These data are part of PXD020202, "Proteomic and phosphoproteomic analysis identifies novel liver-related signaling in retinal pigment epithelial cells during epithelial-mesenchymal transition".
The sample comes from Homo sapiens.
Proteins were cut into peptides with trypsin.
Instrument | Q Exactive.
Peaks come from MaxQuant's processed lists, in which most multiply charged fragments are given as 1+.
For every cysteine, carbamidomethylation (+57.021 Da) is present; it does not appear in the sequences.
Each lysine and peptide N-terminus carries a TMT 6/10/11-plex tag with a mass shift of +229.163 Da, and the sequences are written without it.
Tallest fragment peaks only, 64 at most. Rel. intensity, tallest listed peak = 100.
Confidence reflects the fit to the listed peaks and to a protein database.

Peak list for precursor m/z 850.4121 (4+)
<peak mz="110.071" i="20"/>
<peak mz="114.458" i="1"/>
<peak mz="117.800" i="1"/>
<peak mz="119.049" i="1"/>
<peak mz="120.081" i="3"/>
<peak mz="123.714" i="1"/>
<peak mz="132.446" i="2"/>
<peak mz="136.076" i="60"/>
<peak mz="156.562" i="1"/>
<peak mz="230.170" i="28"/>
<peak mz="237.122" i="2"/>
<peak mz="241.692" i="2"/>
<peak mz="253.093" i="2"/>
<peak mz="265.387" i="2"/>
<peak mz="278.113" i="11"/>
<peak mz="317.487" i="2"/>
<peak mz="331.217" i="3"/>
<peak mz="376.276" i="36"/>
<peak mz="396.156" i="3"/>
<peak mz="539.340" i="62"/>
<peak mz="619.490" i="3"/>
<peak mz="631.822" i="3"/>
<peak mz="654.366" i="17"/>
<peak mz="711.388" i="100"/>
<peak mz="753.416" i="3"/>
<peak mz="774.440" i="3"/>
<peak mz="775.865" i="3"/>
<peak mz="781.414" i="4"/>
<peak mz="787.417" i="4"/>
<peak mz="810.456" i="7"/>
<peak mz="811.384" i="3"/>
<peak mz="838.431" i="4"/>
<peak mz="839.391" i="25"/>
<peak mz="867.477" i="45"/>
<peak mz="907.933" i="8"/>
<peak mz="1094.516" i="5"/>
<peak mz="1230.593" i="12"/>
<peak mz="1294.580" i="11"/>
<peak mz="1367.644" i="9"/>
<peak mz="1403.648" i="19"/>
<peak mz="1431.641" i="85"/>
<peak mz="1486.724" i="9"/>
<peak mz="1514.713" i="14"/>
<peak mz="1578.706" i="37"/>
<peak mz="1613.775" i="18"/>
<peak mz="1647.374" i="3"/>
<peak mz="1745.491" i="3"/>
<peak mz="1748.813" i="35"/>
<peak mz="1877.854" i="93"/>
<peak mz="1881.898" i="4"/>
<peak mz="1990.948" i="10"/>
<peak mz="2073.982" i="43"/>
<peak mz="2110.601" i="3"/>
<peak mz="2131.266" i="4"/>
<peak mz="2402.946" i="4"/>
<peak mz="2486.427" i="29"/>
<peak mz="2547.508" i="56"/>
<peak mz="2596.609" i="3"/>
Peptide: TM(ox)VGFGPEDDHFVAELTYNYGVGDYK
Match confidence: 99%
Alternative assignments: n/a
Elemental formula: C149[13C]8H226N32[15N]2O48S | Calculated mass: 3397.6219 Da | Precursor mass error: -0.8 ppm | Intensity explained: 82% | Bond coverage: 16 of 25 | Source protein: Glyoxalase domain-containing protein 4 (GLOD4, Q9HC38) | Location: 71-96
Marked peaks:
y4+ 711.388
b15+ 1877.854
b11+ 1431.641
y2+ 539.340
Y immonium 136.076
y6+ 867.477
b17-H2O+ 2073.982
b12+ 1578.706
y1+ 376.276
b14+ 1748.813
intact tag 230.170
b13++ 839.391
H immonium 110.071
a11+ 1403.648
b13-CH4SO+ 1613.775
y3+ 654.366
b12-CH4SO+ 1514.713
internal-YN 278.113
b10+ 1294.580
b16+ 1990.948
b11-CH4SO+ 1367.644
y5+ 810.456
b5+ 781.414
b6+ 838.431
a5+ 753.416
b6-CH4SO+ 774.440
b1+ 331.217
F immonium 120.081
internal-DH 253.093